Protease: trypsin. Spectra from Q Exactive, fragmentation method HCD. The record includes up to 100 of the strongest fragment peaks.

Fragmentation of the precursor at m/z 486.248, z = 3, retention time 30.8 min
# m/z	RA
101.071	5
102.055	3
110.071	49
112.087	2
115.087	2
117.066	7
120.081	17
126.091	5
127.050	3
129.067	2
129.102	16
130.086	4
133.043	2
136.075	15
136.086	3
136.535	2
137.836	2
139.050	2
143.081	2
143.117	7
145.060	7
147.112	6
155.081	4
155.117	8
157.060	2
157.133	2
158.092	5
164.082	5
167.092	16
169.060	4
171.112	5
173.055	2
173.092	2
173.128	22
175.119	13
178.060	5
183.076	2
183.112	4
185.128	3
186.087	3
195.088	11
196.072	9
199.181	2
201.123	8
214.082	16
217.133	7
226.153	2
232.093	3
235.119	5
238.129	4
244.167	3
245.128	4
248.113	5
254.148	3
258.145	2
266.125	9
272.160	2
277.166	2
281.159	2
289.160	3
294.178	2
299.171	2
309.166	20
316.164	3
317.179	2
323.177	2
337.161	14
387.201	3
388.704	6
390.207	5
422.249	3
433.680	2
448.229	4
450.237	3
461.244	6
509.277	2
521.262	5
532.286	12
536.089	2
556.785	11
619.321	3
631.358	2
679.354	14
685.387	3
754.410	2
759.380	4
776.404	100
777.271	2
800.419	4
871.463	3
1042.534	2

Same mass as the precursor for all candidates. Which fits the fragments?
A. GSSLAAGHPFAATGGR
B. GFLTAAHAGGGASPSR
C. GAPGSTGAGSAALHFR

A (GSSLAAGHPFAATGGR).

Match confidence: firm, 99%
Matched peaks: y8 776.404 | imm. H 110.071 | int SL-CO 173.128 | imm. F 120.081 | int GH-CO 167.092 | b3-H2O 214.082 | int AAGH 337.161 | y7 679.354 | y1 175.119 | y6 532.286 | y12^2+ 556.785 | int GH 195.088 | int AGH 266.125 | int SL 201.123 | b2 145.060 | a2 117.066 | int PF-CO 217.133 | y5 461.244 | y8^2+ 388.704 | y4 390.207 | int HP 235.119 | y1-NH3 158.092 | int AG-CO 101.071 | y11^2+ 521.262 | y9-H2O^2+ 448.229 | int PF 245.128 | int AT-H2O 155.081 | y8-NH3 759.380 | int SL-H2O 183.112 | b3 232.093 | int SLA-H2O 254.148 | int LA 185.128 | int PFA 316.164 | y3 289.160 | b2-H2O 127.050 | int PFAA 387.201 | imm. R-NH3 112.087 | int AA-CO 115.087 | int AA 143.081 | int LA-CO 157.133 | int AG 129.067 | int SLA 272.160 | int AT 173.092